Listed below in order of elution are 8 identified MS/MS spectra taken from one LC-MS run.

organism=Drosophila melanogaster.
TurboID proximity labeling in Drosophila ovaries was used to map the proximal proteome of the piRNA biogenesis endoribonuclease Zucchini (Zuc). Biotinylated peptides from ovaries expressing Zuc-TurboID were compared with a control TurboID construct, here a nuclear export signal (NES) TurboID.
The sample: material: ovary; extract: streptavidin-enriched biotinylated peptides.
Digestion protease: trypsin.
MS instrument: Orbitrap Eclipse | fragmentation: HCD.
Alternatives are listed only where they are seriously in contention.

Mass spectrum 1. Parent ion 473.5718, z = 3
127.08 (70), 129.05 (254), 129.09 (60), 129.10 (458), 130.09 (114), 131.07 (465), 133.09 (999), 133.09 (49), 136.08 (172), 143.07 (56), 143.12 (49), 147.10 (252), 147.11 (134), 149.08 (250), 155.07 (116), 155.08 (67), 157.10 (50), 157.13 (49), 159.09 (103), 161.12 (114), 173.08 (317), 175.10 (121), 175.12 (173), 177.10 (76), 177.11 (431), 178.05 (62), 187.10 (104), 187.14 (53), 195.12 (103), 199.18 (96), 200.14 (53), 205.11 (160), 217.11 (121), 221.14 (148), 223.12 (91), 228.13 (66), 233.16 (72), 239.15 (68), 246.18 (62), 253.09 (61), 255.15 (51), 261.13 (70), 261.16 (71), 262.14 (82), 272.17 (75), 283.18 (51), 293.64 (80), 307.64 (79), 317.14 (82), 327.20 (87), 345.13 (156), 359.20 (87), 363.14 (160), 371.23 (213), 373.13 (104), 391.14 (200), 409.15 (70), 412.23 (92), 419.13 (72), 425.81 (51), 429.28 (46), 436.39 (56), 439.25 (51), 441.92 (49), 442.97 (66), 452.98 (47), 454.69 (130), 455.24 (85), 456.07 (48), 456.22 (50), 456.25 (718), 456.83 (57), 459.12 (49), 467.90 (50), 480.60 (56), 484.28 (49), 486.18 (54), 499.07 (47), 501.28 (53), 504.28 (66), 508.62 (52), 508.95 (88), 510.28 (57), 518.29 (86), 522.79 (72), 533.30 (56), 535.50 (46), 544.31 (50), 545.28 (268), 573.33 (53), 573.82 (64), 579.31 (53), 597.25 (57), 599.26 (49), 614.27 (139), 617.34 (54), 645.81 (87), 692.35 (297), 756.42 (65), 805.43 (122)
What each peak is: 175.12 [y1]; 272.17 [y2]; 359.20 [y3]; 545.28 [y4]; 692.35 [y5]; 805.43 [y6]; 645.81 [y10²⁺]; 614.27 [b5]; 307.64 [b5²⁺]; 255.15 [y2-NH3]; 597.25 [b5-NH3]; 467.90 [parent-NH3³⁺]; 159.09 [immonium W]
Possible sequences:
1. KSC(cam)THLFWSPR: 0.90
Modifications: carbamidomethylation on C3 | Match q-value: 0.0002 | Measured neutral mass: 1417.694 Da

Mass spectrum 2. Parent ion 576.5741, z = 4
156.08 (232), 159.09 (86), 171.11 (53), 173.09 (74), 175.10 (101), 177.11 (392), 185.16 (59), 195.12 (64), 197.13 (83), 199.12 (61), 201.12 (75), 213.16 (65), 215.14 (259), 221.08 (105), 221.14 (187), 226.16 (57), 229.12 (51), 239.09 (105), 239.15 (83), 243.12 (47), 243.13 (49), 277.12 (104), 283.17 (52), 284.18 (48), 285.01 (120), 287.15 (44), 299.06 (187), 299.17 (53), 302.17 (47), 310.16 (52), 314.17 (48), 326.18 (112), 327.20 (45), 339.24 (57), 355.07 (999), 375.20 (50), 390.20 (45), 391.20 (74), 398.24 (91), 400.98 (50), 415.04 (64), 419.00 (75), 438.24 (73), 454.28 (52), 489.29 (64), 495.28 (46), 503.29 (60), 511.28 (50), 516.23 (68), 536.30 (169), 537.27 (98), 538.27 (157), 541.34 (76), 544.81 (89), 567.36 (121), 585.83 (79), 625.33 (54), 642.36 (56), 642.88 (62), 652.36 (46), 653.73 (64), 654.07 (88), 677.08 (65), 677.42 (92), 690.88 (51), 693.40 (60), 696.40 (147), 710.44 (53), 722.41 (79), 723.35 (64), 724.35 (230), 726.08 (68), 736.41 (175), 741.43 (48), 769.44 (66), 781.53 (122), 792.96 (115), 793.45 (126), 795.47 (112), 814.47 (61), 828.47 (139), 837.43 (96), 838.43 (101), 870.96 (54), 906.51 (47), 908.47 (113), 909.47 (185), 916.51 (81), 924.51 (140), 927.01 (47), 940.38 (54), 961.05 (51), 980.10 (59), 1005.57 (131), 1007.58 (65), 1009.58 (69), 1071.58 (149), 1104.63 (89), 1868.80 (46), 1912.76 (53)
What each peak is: 156.08 [y1]; 326.18 [y3]; 454.28 [y4]; 567.36 [y5]; 284.18 [y5²⁺]; 696.40 [y6]; 795.47 [y7]; 398.24 [y7²⁺]; 924.51 [y8]; 1071.58 [y9]; 536.30 [y9²⁺]; 585.83 [y10²⁺]; 736.41 [y13²⁺]; 927.01 [y17²⁺]; 693.40 [y19³⁺]; 906.51 [y8-H2O]; 916.51 [b18-H2O²⁺]; 339.24 [int PKI]
Possible sequences:
1. GAPPKIGPNSTLVFEVELKAVH: 0.99
Modifications: none | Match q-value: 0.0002 | Measured neutral mass: 2302.267 Da
Probable second peptide in the scan: EIALWFNEK [z=2] - 243.13 [b2]; 314.17 [b3]; 390.20 [y3]; 537.27 [y4]; 723.35 [y5]

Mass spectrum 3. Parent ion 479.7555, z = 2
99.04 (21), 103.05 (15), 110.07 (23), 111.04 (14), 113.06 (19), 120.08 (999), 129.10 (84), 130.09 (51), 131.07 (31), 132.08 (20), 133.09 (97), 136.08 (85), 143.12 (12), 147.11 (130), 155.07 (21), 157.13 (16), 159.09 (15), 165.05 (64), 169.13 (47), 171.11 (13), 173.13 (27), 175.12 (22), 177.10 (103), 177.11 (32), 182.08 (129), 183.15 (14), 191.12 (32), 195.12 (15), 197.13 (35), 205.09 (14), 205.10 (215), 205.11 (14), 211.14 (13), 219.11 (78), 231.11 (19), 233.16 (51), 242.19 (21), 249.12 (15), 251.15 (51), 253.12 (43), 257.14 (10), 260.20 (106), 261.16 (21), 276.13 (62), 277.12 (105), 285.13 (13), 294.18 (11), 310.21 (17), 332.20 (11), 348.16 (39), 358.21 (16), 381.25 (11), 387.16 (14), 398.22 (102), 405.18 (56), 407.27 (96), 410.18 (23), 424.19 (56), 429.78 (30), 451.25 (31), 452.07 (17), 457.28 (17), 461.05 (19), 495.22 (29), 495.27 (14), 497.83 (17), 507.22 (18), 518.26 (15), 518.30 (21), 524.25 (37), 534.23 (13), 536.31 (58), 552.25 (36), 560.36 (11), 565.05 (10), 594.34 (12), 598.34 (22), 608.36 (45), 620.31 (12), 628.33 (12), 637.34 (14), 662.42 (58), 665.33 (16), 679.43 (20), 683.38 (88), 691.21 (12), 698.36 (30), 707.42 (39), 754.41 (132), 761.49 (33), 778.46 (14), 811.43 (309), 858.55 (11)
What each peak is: 147.11 [y1]; 260.20 [y2]; 407.27 [y3]; 536.31 [y4]; 683.38 [y5]; 754.41 [y6]; 811.43 [y7]; 205.10 [b2]; 276.13 [b3]; 552.25 [b5]; 129.10 [y1-H2O]; 130.09 [y1-NH3]; 242.19 [y2-H2O]; 518.30 [y4-H2O]; 534.23 [b5-H2O]; 177.10 [a2]; 524.25 [a5]; 191.12 [int AF-CO]; 219.11 [int AF]; 233.16 [int FL-CO]; 249.12 [int FE-CO]; 261.16 [int FL]; 277.12 [int FE]; 348.16 [int AFE]; 405.18 [int GAFE]; 424.19 [int FEF]; 495.22 [int AFEF]; 120.08 [immonium F]
Possible sequences:
1. FGAFEFLK: 0.99
Modifications: none | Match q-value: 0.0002 | Measured neutral mass: 957.496 Da

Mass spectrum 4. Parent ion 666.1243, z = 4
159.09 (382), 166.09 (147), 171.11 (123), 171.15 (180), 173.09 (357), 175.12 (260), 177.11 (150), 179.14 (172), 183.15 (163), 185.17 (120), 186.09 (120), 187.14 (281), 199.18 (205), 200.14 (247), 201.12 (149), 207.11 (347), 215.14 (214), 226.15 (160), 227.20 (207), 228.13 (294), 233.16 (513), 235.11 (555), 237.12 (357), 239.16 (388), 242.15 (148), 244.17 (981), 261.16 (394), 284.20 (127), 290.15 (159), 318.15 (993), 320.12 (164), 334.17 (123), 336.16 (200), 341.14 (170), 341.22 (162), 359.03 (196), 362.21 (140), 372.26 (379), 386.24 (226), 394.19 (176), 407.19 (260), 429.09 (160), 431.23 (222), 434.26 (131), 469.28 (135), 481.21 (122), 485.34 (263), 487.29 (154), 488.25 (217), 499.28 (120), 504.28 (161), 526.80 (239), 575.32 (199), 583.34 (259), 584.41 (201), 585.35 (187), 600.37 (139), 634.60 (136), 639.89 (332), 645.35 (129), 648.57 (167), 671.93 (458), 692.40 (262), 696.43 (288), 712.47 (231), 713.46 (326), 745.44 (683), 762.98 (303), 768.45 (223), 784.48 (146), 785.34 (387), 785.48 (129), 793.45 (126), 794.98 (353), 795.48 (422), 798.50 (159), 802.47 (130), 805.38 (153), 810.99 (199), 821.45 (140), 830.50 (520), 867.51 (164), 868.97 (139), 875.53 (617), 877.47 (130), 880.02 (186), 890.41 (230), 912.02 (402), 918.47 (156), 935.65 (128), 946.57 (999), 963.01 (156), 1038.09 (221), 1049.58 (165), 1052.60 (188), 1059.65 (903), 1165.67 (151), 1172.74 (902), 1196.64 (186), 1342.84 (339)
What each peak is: 175.12 [y1]; 768.45 [y7]; 867.51 [y8]; 434.26 [y8²⁺]; 1052.60 [y10]; 526.80 [y10²⁺]; 1165.67 [y11]; 583.34 [y11²⁺]; 639.89 [y12²⁺]; 696.43 [y13²⁺]; 810.99 [y15²⁺]; 261.16 [b2]; 362.21 [b3]; 802.47 [y15-NH3²⁺]; 233.16 [a2]
Possible sequences:
1. FITPEPDQLQTLIINAVAHKTGVR: 0.90
Modifications: none | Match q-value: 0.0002 | Measured neutral mass: 2660.468 Da
Probable second peptide in the scan: ATYAVM(ox)GLLIAYQVLKPK [z=3] - 173.09 [b2]; 244.17 [y2]; 336.16 [b3]; 372.26 [y3]; 407.19 [b4]; 485.34 [y4]; 584.41 [y5]; 712.47 [y6]; 875.53 [y7]; 946.57 [y8]; 1049.58 [b10]; 1059.65 [y9]; 1172.74 [y10]; 1342.84 [y12]

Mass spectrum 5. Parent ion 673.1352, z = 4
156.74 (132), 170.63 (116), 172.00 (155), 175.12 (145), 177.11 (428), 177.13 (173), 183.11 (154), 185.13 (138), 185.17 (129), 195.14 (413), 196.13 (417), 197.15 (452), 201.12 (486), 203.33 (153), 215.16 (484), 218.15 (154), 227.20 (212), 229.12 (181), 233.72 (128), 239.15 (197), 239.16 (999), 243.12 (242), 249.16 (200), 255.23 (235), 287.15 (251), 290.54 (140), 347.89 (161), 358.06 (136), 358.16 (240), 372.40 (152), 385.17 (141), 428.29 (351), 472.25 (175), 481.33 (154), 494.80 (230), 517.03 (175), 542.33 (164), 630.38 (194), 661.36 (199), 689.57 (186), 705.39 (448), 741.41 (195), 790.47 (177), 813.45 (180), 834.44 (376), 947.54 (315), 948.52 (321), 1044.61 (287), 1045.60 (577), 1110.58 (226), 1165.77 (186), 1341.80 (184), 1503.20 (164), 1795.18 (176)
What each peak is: 218.15 [y2]; 428.29 [y4]; 542.33 [y5]; 705.39 [y6]; 834.44 [y7]; 1110.58 [y9]; 229.12 [b2]; 358.16 [b3]; 790.47 [b14²⁺]; 201.12 [a2]
Possible sequences:
1. DIELLKVNKALQTIYLEYNPLAK: 0.90
Modifications: none | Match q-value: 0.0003 | Measured neutral mass: 2688.512 Da

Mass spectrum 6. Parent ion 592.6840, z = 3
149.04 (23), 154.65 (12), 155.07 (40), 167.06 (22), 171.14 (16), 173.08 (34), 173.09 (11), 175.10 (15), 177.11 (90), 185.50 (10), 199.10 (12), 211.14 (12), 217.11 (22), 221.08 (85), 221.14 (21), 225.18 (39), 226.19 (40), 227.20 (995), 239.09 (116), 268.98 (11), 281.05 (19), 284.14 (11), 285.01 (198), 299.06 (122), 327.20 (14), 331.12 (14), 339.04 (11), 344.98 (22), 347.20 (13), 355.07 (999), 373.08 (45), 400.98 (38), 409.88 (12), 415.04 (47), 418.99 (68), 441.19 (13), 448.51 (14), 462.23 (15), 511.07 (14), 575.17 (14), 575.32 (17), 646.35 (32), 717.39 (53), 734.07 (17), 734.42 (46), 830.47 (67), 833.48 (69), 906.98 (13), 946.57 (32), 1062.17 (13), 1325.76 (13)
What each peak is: 347.20 [y3]; 462.23 [y4]; 575.32 [y5]; 646.35 [y6]; 717.39 [y7]; 830.47 [y8]; 734.42 [b6]; 833.48 [b7]; 946.57 [b8]
Possible sequences:
1. HLILEQVIIAALDTAR: 0.90
Modifications: none | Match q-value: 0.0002 | Measured neutral mass: 1775.030 Da

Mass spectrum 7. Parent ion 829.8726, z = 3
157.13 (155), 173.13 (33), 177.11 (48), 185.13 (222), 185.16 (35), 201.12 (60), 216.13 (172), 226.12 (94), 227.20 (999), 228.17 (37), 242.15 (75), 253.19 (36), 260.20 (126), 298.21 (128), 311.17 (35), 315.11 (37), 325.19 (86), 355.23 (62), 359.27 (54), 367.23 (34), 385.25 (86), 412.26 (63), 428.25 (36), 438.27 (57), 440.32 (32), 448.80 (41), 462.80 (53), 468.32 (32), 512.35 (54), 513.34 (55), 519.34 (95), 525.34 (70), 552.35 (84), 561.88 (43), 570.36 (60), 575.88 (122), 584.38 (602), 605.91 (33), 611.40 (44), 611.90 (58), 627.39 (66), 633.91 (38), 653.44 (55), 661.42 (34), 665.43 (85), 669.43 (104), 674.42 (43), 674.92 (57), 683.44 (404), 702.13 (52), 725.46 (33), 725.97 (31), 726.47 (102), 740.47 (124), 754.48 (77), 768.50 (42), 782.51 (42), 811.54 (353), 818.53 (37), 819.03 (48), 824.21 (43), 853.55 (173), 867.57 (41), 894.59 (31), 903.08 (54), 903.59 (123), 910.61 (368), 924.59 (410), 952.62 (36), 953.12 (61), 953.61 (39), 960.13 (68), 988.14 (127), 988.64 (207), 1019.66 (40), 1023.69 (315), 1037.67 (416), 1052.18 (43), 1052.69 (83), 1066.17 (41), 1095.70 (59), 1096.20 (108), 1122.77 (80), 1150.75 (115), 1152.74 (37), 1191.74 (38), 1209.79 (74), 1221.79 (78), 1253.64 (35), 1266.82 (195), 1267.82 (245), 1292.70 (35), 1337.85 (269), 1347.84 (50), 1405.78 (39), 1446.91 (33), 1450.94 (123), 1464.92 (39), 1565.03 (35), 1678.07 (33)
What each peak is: 260.20 [y2]; 359.27 [y3]; 584.38 [y5]; 811.54 [y7]; 910.61 [y8]; 1023.69 [y9]; 512.35 [y9²⁺]; 1122.77 [y10]; 561.88 [y10²⁺]; 1209.79 [y11]; 1266.82 [y12]; 633.91 [y12²⁺]; 1337.85 [y13]; 669.43 [y13²⁺]; 1450.94 [y14]; 725.97 [y14²⁺]; 782.51 [y15²⁺]; 988.14 [y20²⁺]; 1052.18 [y21²⁺]; 1095.70 [y22²⁺]; 768.50 [y23³⁺]; 185.13 [b2]; 298.21 [b3]; 385.25 [b4]; 513.34 [b5]; 570.36 [b6]; 683.44 [b7]; 740.47 [b8]; 853.55 [b9]; 924.59 [b10]; 462.80 [b10²⁺]; 1037.67 [b11]; 519.34 [b11²⁺]; 1150.75 [b12]; 575.88 [b12²⁺]; 1221.79 [b13]; 611.40 [b13²⁺]; 1464.92 [b16]; 903.08 [b19²⁺]; 952.62 [b20²⁺]; 367.23 [b4-H2O]; 552.35 [b6-H2O]; 665.43 [b7-H2O]; 1019.66 [b11-H2O]; 1347.84 [b15-H2O]; 674.42 [b15-H2O²⁺]; 1446.91 [b16-H2O]; 157.13 [a2]; 173.13 [int LS-CO]; 201.12 [int LS]; 216.13 [int SK]; 226.12 [int PQ]; 228.17 [int VK]; 242.15 [int GLA]; 325.19 [int VPQ]; 355.23 [int LGLA]; 438.27 [int PQVL]; 440.32 [int VLVK]; 611.90 [b13²⁺+i]; 674.92 [b15-H2O²⁺+i]; 953.12 [b20²⁺+i]; 988.64 [y20²⁺+i]; 1052.69 [y21²⁺+i]; 1096.20 [y22²⁺+i]; 1267.82 [y12+i]
Possible sequences:
1. ALLSKGLGLAIIAGSVLVKVPQVLK: 0.99
Modifications: none | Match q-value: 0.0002 | Measured neutral mass: 2486.596 Da

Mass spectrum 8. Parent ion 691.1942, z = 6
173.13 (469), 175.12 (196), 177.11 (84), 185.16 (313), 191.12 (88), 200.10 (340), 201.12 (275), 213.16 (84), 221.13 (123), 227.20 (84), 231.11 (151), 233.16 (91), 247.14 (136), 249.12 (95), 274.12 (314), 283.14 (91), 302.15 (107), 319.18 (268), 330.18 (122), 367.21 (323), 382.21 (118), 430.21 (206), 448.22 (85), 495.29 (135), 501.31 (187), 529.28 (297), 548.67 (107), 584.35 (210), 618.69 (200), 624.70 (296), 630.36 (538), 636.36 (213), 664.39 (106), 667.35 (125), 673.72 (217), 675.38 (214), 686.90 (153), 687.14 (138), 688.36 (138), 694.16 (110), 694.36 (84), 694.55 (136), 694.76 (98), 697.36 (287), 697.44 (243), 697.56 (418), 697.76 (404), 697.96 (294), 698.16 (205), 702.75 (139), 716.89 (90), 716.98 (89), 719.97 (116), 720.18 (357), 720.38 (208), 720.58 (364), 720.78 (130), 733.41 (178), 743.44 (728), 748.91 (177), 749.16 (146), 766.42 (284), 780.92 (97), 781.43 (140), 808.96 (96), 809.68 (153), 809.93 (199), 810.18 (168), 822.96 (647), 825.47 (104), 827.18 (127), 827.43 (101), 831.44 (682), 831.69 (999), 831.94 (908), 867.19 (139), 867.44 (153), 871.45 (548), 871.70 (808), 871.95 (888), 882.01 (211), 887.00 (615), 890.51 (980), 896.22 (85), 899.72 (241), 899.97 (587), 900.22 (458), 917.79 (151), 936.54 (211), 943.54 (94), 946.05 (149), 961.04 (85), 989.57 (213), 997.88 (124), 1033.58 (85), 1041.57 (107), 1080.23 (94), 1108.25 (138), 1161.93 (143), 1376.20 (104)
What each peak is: 175.12 [y1]; 636.36 [y6]; 733.41 [y7]; 367.21 [y7²⁺]; 825.47 [y15²⁺]; 882.01 [y16²⁺]; 946.05 [y17²⁺]; 997.88 [y27³⁺]; 1108.25 [y30³⁺]; 200.10 [b3]; 448.22 [b5]; 430.21 [b5-H2O]; 529.28 [b6-H2O]
Possible sequences:
1. AGAFTVLC(cam)SDEEEAARVMSQVKILIRGLYSNPPVHGAR: 0.90
Modifications: carbamidomethylation on C8 | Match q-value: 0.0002 | Measured neutral mass: 4141.122 Da